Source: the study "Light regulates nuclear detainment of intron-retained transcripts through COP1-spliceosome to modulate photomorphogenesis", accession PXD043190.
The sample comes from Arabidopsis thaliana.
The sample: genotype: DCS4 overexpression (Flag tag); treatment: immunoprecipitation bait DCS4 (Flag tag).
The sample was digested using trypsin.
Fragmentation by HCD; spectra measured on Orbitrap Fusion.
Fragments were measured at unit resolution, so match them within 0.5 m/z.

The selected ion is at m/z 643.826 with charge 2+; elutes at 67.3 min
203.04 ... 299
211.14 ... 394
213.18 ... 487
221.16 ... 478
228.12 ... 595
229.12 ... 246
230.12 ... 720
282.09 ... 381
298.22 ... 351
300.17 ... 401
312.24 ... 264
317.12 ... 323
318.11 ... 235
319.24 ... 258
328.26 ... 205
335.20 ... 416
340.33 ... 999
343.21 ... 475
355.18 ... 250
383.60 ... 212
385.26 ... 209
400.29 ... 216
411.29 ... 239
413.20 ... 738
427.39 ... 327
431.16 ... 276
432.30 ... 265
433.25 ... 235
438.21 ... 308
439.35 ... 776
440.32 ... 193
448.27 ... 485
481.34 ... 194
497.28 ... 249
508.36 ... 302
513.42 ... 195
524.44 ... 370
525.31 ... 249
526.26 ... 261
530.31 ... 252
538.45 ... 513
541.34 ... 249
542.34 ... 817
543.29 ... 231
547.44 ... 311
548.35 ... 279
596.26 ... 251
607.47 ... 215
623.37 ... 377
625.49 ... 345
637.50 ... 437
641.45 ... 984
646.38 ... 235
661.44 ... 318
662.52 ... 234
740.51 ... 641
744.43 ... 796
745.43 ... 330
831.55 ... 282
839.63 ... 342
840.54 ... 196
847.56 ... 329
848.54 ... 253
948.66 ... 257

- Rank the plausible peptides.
  DSPLEVVVLNDS (confidence 0.99)

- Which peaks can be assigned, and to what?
  203.04 (b2); 221.16 (y2); 300.17 (b3); 335.20 (y3); 385.26 (a4); 413.20 (b4); 448.27 (y4); 530.31 (y5-NH3); 542.34 (b5); 543.29 (b5 isotope); 547.44 (y5); 623.37 (b6-H2O); 641.45 (b6); 646.38 (y6); 740.51 (b7); 839.63 (b8); 840.54 (b8 isotope)

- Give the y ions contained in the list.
  y2, y3, y4, y5 and y6.